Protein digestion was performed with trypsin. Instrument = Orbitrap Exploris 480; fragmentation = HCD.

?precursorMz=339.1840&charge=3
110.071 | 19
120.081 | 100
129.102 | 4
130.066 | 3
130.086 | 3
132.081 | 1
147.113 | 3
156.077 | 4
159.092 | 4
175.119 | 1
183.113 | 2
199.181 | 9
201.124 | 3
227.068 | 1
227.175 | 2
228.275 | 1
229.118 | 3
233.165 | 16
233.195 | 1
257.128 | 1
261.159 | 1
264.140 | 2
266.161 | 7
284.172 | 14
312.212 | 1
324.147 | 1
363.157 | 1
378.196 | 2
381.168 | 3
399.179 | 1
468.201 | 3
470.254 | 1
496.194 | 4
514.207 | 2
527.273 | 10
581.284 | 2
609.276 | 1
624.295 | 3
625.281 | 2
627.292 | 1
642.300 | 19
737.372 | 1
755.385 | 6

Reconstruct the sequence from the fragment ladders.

The precursor appears at m/z 339.1840 with charge 3+; its neutral mass is 1014.530 Da.

y series, C-terminal end first, starting from the mass of water plus a proton (19.018):
y1 147.113: +128.095 = K
y2 284.172: +137.059 = H
y3 470.254: +186.082 = W
y4 527.273: +57.019 = G
y5 642.300: +115.027 = D
y6 755.385: +113.085 = L/I
What is left from the last y ion to MH+: 260.15 = a gap, perhaps F + L/I

Result: <gap 260.15>LDGWHK, incomplete where a mass is shown. Each L may be isoleucine.

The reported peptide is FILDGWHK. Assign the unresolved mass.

The gap of 260.15 is FI, calculated 260.152.
Its calculated mass is 1014.529 Da, and the precursor gives 1014.530.

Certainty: confident, 99%
Peak labels:
110.071 imm H
120.081 imm F
129.102 y1-H2O
130.086 y1-NH3
147.113 y1
159.092 imm W
199.181 int(IL-CO)
201.124 int(LD-CO)
227.175 int(IL)
229.118 int(LD)
233.165 a2
261.159 b2
264.140 y4²⁺
266.161 y2-H2O
284.172 y2
324.147 int(WH)
378.196 y6²⁺
381.168 int(GWH)
470.254 y3
496.194 int(DGWH)
527.273 y4
624.295 y5-H2O
642.300 y5
737.372 y6-H2O
755.385 y6